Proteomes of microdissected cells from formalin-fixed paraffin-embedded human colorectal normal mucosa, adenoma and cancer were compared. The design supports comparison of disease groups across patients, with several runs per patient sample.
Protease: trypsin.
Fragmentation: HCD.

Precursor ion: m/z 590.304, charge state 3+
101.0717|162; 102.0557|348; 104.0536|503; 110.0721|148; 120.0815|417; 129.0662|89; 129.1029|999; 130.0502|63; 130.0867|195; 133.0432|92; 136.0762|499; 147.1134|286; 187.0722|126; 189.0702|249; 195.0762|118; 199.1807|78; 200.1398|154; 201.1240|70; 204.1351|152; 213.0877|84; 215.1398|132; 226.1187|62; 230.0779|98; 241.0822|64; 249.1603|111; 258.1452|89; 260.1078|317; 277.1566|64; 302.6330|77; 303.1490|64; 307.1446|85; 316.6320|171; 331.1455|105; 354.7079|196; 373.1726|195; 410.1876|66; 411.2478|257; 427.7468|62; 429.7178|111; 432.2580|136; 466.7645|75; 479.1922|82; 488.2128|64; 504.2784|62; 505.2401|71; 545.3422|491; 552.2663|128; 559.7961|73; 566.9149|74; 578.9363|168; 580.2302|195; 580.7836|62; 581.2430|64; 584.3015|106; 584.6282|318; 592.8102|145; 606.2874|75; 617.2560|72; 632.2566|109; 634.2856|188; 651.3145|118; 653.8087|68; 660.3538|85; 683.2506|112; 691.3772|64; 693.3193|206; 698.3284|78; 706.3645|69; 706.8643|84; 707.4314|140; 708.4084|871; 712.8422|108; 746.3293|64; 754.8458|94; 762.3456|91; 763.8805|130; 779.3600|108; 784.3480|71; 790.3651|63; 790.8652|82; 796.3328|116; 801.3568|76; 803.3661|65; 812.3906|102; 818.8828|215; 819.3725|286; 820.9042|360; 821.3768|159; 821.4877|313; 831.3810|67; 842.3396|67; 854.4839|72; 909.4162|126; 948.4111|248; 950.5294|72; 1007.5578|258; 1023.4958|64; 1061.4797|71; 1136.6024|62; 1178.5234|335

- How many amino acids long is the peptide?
  14 residues long.

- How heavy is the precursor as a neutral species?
  The calculation (m/z − 1.00728) × 3 returns 1767.890 Da.

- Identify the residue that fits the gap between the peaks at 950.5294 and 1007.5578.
  The two peaks differ by 57.0284; this matches glycine (G), residue mass 57.0215.

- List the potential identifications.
  KNDFEQGELYLREK, probability 99%

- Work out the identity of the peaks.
  101.07: Imm-Q
102.06: Imm-E
120.08: Imm-F
129.10: y(1)-H2O
130.09: y(1)-NH3
136.08: Imm-Y
147.11: y(1)
187.07: int(GE)
226.12: b(2)-NH3
230.08: int(ND)
249.16: int(LY-CO)
258.15: y(2)-H2O
277.16: int(LY)
354.71: y(5)(2+)
410.19: b(7)(2+)
411.25: y(6)(2+)
432.26: y(3)
466.76: y(7)-H2O(2+)
488.21: b(4)-NH3
504.28: y(8)(2+)
505.24: b(4)
545.34: y(4)
559.80: y(9)-NH3(2+)
584.30: precursor-H2O(3+)
584.63: precursor-NH3(3+)
606.29: a(5)
617.26: b(5)-NH3
634.29: b(5)
691.38: y(5)-NH3
706.36: y(11)(2+)
706.86: y(11)(2+) M+1
708.41: y(5)
762.35: b(6)
763.88: y(12)(2+)
801.36: b(7)-H2O
812.39: y(13)-NH3(2+)
819.37: b(7)
820.90: y(13)(2+)
821.49: y(6)
948.41: b(8)
950.53: y(7)
1007.56: y(8)
1061.48: b(9)

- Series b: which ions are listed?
  b4, b5, b6, b7, b8 and b9.

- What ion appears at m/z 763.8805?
  m/z 763.8805 is y(12)(2+): the last 12 residues (DFEQGELYLREK), charge 2+.

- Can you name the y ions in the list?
  y1, y3, y4, y5, y6, y7, y8, y11, y12 and y13.